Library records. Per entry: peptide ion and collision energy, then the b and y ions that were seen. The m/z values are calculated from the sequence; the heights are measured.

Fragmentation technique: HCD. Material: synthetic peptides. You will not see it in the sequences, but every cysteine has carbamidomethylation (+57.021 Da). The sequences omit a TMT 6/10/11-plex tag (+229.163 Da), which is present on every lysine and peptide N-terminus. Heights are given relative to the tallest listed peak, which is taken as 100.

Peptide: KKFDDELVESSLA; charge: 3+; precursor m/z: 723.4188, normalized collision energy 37
203.14 | 21% <y2> / 290.17 | 1% <y3>
294.22 | 1% <b1++> / 472.85 | 4% <b2++>
546.38 | 3% <b3++> / 587.43 | 4% <b1>
603.89 | 43% <b4++> / 661.41 | 75% <b5++>
725.93 | 100% <b6++> / 782.47 | 91% <b7++>
832.01 | 39% <b8++> / 896.53 | 26% <b9++>
940.04 | 8% <b10++> / 983.56 | 4% <b11++>

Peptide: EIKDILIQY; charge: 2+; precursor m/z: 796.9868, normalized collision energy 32
182.08 | 1% <y1> / 310.14 | 5% <y2>
359.21 | 4% <b1> / 423.22 | 1% <y3>
472.30 | 7% <b2> / 472.79 | 58% <b4++>
529.34 | 38% <b5++> / 585.88 | 100% <b6++>
642.42 | 64% <b7++> / 706.45 | 50% <b8++>
829.55 | 2% <b3> / 944.58 | 13% <b4>
1057.67 | 9% <b5> / 1121.68 | 2% <y7>
1170.75 | 17% <b6> / 1234.76 | 2% <y8>
1283.83 | 10% <b7>

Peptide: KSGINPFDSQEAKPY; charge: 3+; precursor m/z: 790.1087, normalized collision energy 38
182.08 | 4% <y1> / 279.13 | 23% <y2>
294.22 | 2% <b1++> / 337.73 | 4% <b2++>
366.24 | 25% <b3++> / 422.79 | 19% <b4++>
479.81 | 100% <b5++> / 528.33 | 18% <b6++>
587.43 | 12% <b1> / 601.87 | 7% <b7++>
636.39 | 10% <y3> / 659.38 | 38% <b8++>
674.46 | 4% <b2> / 702.90 | 8% <b9++>
707.43 | 15% <y4> / 731.48 | 12% <b3>
766.93 | 5% <b10++> / 831.45 | 4% <b11++>
836.47 | 9% <y5> / 844.57 | 9% <b4>
866.97 | 2% <b12++> / 958.61 | 26% <b5>
964.53 | 3% <y6> / 1045.60 | 2% <b13++>
1051.56 | 6% <y7> / 1166.59 | 3% <y8>
1202.73 | 1% <b7> / 1317.76 | 3% <b8>
1410.71 | 1% <y10>

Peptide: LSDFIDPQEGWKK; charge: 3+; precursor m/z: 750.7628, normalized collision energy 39
343.25 | 26% <b1> / 367.27 | 3% <y2++>
376.28 | 22% <y1> / 430.29 | 10% <b2>
460.31 | 4% <y3++> / 488.82 | 20% <y4++>
545.31 | 60% <b3> / 553.34 | 7% <y5++>
617.37 | 4% <y6++> / 665.90 | 100% <y7++>
692.38 | 23% <b4> / 723.41 | 5% <y8++>
733.53 | 7% <y2> / 805.47 | 10% <b5>
853.49 | 2% <y10++> / 919.61 | 2% <y3>
920.49 | 53% <b6> / 938.01 | 1% <b12++>
954.52 | 1% <y12++> / 976.63 | 6% <y4>
1017.55 | 1% <b7> / 1105.68 | 4% <y5>
1145.60 | 2% <b8> / 1330.79 | 4% <y7>

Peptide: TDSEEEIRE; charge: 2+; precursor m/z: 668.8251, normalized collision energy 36
148.06 | 10% <y1> / 304.16 | 10% <y2>
331.22 | 14% <b1> / 417.25 | 100% <y3>
446.24 | 58% <b2> / 533.28 | 9% <b3>
546.29 | 20% <y4> / 595.30 | 35% <b8++>
662.32 | 34% <b4> / 675.33 | 15% <y5>
791.36 | 35% <b5> / 804.37 | 3% <y6>
891.41 | 33% <y7> / 920.40 | 65% <b6>
1006.43 | 8% <y8> / 1033.49 | 9% <b7>

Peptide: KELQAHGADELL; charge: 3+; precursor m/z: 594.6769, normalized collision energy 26
132.10 | 11% <y1> / 245.19 | 22% <y2>
479.31 | 11% <b4++> / 514.83 | 33% <b5++>
583.36 | 50% <b6++> / 611.87 | 17% <b7++>
647.39 | 17% <b8++> / 704.90 | 39% <b9++>
769.42 | 100% <b10++> / 825.96 | 17% <b11++>

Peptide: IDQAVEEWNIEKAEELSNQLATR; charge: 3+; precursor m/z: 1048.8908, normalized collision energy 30
175.12 | 20% <y1> / 343.25 | 40% <b1>
458.28 | 100% <b2> / 586.34 | 20% <b3>
657.38 | 20% <b4> / 756.45 | 40% <b5>
794.95 | 60% <y12++> / 859.47 | 20% <y13++>
885.49 | 20% <b6> / 902.51 | 40% <y8>
957.52 | 60% <b12++> / 973.03 | 20% <y15++>
993.04 | 40% <b13++> / 1014.53 | 60% <b7>
1031.55 | 40% <y9> / 1057.56 | 40% <b14++>
1066.07 | 40% <y16++> / 1122.08 | 60% <b15++>
1130.59 | 20% <y17++> / 1160.59 | 40% <y10>
1178.63 | 20% <b16++> / 1195.11 | 20% <y18++>
1231.63 | 40% <y11> / 1244.65 | 20% <y19++>
1280.17 | 20% <y20++> / 1314.65 | 20% <b9>
1344.20 | 80% <y21++> / 1401.71 | 40% <y22++>
1485.78 | 20% <b22++>

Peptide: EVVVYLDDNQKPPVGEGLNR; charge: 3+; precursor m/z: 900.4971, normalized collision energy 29
175.12 | 14% <y1> / 289.16 | 2% <y2>
359.21 | 31% <b1> / 458.28 | 26% <b2>
459.27 | 25% <y4> / 469.76 | 7% <y9++>
557.35 | 41% <b3> / 588.31 | 2% <y5>
645.33 | 12% <y6> / 648.39 | 6% <y10++>
656.42 | 35% <b4> / 712.41 | 7% <y11++>
769.44 | 53% <y12++> / 819.48 | 20% <b5>
826.95 | 32% <y13++> / 841.45 | 10% <y8>
881.49 | 57% <b11++> / 884.46 | 6% <y14++>
930.02 | 2% <b12++> / 932.57 | 10% <b6>
938.51 | 100% <y9> / 941.01 | 4% <y15++>
1022.54 | 11% <y16++> / 1028.08 | 4% <b14++>
1047.59 | 21% <b7> / 1056.59 | 3% <b15++>
1072.07 | 8% <y17++> / 1121.11 | 6% <b16++>
1121.61 | 15% <y18++> / 1149.62 | 3% <b17++>
1162.62 | 24% <b8> / 1171.14 | 8% <y19++>
1263.19 | 10% <b19++> / 1276.66 | 4% <b9>
1295.76 | 7% <y10> / 1404.72 | 9% <b10>
1761.98 | 3% <b11> / 1767.92 | 2% <y14>

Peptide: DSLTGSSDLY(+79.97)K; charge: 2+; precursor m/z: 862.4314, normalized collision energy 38
345.20 | 100% <b1> / 376.28 | 78% <y1>
432.23 | 77% <b2> / 545.31 | 63% <b3>
619.31 | 36% <y2> / 646.36 | 44% <b4>
703.38 | 25% <b5> / 732.39 | 77% <y3>
790.41 | 27% <b6> / 847.42 | 22% <y4>
877.45 | 12% <b7> / 934.45 | 20% <y5>
992.47 | 82% <b8> / 1021.48 | 13% <y6>
1078.50 | 28% <y7> / 1105.56 | 16% <b9>
1179.55 | 23% <y8> / 1292.63 | 7% <y9>
1348.59 | 9% <b10> / 1379.67 | 14% <y10>

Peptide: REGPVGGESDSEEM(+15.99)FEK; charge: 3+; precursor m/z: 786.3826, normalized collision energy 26
258.16 | 1% <b2++> / 326.70 | 2% <y3++>
376.28 | 22% <y1> / 384.73 | 4% <b5++>
386.27 | 3% <b1> / 400.21 | 5% <y4++>
413.24 | 2% <b6++> / 441.75 | 2% <b7++>
464.74 | 2% <y5++> / 505.32 | 22% <y2>
506.27 | 16% <b8++> / 515.31 | 4% <b2>
549.79 | 5% <b9++> / 572.34 | 1% <b3>
572.77 | 1% <y7++> / 607.30 | 100% <b10++>
650.82 | 9% <b11++> / 652.39 | 27% <y3>
715.34 | 31% <b12++> / 768.46 | 3% <b5>
779.86 | 41% <b13++> / 795.35 | 1% <y12++>
799.42 | 11% <y4> / 825.48 | 1% <b6>
853.38 | 20% <b14++> / 921.92 | 3% <y15++>
926.91 | 7% <b15++> / 928.46 | 7% <y5>
991.44 | 8% <b16++> / 1011.54 | 2% <b8>
1057.51 | 2% <y6> / 1144.54 | 13% <y7>
1213.60 | 3% <b10> / 1300.63 | 1% <b11>
1346.60 | 2% <y9> / 1429.68 | 3% <b12>
1558.72 | 2% <b13>